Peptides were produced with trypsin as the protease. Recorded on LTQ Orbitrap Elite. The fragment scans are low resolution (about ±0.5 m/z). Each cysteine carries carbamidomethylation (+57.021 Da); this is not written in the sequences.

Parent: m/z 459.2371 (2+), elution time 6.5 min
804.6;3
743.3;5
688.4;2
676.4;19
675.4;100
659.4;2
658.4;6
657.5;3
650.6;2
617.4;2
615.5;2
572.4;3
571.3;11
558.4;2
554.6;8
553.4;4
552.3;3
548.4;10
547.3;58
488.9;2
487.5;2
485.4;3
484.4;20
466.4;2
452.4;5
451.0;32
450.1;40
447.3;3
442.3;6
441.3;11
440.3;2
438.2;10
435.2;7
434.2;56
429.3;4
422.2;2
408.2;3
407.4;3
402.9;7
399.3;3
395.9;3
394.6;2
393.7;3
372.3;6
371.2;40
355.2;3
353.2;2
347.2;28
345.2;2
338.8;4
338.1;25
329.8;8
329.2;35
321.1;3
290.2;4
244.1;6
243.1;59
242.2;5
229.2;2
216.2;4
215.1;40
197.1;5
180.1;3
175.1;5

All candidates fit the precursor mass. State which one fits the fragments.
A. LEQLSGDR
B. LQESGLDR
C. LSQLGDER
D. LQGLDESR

LEQLSGDR, candidate A. Tally of matched b and y ions: 14 for A, 10 for B, 6 for C and 7 for D.

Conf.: confident, 99%
Fragment matches:
| m/z | ion |
|---|---|
| 675.4 | y6 |
| 243.1 | b2 |
| 547.3 | y5 |
| 434.2 | y4 |
| 450.1 | precursor-H2O(2+) |
| 215.1 | a2 |
| 371.2 | b3 |
| 329.2 | y3-H2O or y6-H2O(2+) |
| 347.2 | y3 |
| 338.1 | y6(2+) |
| 484.4 | b4 |
| 676.4 | y6 M+1 |
| 571.3 | b5 |
| 548.4 | y5 M+1 |
| 435.2 | y4 M+1 |
| 658.4 | y6-NH3 |
| 372.3 | b3 M+1 |
| 743.3 | b7 |
| 175.1 | y1 |
| 553.4 | b5-H2O |
| 290.2 | y2 |
| 485.4 | b4 M+1 |
| 572.4 | b5 M+1 |
| 659.4 | y6-NH3 M+1 |
| 353.2 | b3-H2O |